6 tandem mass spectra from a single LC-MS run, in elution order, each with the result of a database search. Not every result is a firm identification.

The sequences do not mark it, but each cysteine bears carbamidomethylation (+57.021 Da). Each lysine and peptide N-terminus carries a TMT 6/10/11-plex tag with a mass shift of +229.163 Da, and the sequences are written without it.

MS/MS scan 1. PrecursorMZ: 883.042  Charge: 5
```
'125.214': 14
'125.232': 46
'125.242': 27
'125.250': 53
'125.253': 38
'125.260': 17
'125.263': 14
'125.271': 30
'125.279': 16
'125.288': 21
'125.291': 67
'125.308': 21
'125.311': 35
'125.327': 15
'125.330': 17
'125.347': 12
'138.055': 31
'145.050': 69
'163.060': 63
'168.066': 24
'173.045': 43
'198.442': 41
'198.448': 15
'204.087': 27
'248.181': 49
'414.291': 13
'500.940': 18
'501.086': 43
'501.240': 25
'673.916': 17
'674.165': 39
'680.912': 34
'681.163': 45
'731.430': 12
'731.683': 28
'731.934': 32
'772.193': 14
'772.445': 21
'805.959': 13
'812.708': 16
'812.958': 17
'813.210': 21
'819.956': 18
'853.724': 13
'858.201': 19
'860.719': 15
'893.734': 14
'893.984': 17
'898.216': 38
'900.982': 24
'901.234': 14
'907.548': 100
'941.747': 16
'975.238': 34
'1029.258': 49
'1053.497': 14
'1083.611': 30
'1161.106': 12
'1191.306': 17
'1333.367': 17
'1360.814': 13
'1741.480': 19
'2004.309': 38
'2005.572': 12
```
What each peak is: -
Match: none found

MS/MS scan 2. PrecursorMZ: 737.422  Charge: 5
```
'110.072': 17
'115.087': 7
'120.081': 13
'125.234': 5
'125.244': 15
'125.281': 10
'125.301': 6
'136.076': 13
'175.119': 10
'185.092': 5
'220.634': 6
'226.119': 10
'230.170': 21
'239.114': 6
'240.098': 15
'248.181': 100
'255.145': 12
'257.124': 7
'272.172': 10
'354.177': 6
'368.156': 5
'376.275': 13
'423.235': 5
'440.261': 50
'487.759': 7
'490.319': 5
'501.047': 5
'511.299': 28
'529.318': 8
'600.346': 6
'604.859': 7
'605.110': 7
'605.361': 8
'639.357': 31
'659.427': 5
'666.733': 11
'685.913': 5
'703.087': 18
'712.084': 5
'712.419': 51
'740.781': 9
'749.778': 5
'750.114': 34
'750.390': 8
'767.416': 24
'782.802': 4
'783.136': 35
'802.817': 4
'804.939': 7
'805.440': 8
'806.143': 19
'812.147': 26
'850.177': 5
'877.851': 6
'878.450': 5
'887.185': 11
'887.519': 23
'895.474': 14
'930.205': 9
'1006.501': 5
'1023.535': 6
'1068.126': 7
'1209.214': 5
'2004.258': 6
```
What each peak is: -
Match: unknown

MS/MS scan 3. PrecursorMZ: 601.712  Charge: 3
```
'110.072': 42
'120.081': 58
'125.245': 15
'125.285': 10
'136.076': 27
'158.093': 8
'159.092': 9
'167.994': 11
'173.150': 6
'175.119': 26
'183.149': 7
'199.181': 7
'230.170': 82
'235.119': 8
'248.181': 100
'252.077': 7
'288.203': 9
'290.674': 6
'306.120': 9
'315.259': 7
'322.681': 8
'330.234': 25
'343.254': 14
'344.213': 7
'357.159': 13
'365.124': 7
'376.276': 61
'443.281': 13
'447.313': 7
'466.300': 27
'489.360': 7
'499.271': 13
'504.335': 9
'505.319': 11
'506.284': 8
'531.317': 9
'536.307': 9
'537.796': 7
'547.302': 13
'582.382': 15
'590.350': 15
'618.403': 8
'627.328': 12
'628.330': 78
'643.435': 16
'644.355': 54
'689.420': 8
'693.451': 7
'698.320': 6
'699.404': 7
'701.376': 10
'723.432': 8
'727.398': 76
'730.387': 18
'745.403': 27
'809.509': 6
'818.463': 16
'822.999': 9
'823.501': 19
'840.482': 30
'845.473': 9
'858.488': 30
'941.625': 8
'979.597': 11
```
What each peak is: 230.17 [intact tag], 376.28 [y1+], 120.08 [imm(F)], 505.32 [y2+], 845.47 [b5-NH3+], 618.40 [y3+], 506.28 [b2+], 941.63 [y6+]
Match: FESLRPLIIEK
Estimated confidence: 0.55
Also possible: none of these 0.45

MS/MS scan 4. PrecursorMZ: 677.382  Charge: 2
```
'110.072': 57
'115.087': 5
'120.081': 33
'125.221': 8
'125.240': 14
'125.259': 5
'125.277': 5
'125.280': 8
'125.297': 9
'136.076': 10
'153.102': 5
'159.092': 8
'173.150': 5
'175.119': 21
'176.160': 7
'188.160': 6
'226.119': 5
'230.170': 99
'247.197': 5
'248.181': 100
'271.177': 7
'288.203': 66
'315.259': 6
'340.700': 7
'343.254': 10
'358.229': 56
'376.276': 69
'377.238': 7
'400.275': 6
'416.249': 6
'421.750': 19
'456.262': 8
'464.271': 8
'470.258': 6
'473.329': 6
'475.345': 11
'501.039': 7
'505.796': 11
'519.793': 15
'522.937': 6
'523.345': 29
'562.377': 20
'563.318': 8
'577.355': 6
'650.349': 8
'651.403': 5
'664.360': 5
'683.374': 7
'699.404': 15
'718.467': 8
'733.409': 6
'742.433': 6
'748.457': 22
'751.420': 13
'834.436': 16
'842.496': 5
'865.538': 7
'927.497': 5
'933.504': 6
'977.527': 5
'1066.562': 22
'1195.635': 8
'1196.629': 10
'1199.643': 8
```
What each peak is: 230.17 [intact tag], 288.20 [y2+], 120.08 [imm(F)], 1066.56 [b8+], 175.12 [y1+], 751.42 [b5+], 464.27 [b2+], 377.24 [b1+], 271.18 [y2-NH3+], 577.36 [b3+], 733.41 [b5-H2O+], 977.53 [y9+]
Match: FSLSSVTDLR
Estimated confidence: 0.85
Also possible: none of these 0.15

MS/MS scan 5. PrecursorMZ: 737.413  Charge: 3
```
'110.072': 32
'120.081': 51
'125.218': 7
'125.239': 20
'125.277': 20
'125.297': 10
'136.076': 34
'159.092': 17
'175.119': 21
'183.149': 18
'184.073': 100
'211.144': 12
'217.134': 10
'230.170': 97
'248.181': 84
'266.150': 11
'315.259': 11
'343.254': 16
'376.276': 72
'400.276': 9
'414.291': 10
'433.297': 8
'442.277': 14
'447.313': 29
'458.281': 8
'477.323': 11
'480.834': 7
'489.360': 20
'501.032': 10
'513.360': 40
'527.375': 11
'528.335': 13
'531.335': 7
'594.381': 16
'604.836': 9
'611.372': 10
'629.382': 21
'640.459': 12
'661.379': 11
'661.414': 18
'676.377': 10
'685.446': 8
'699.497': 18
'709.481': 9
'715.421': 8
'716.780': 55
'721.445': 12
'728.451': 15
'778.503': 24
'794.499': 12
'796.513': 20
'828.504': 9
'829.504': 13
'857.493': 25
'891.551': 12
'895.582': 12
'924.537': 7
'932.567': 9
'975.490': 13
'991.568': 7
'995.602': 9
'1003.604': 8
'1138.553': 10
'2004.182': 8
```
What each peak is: 230.17 [intact tag], 120.08 [imm(F)], 513.36 [b3+], 136.08 [imm(Y)], 778.50 [b6-H2O+], 175.12 [y1+], 796.51 [b6+], 343.25 [b1+], 442.28 [y4+], 975.49 [y9-CH4SO+], 895.58 [b7+], 315.26 [a1+], 1138.55 [y10-CH4SO+], 676.38 [y6+], 400.28 [b2+], 709.48 [b5+]
Match: LGLPVSVLYSEM[Oxidation]FSPIGR
Estimated confidence: 0.75
Also possible: none of these 0.25

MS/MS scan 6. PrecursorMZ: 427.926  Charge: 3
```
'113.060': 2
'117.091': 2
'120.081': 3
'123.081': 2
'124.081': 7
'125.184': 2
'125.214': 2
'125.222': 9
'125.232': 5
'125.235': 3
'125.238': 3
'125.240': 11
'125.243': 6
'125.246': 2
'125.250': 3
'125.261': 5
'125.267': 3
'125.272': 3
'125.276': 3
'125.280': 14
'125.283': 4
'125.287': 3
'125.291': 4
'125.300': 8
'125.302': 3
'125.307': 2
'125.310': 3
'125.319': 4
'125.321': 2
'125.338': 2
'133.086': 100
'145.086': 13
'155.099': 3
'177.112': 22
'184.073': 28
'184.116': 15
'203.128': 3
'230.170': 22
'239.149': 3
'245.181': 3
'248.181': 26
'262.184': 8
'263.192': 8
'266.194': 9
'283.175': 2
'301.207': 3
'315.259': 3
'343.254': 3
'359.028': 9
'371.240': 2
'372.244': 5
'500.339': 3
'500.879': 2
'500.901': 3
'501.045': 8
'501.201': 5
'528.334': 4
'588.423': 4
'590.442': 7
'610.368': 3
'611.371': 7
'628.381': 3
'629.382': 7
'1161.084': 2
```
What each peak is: -
Match: unassigned

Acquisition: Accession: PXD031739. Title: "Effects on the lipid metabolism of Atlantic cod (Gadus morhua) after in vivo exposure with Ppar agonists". The sample material stems from Gadus morhua. Proteolysis: trypsin. Data were collected with HCD fragmentation on Q Exactive.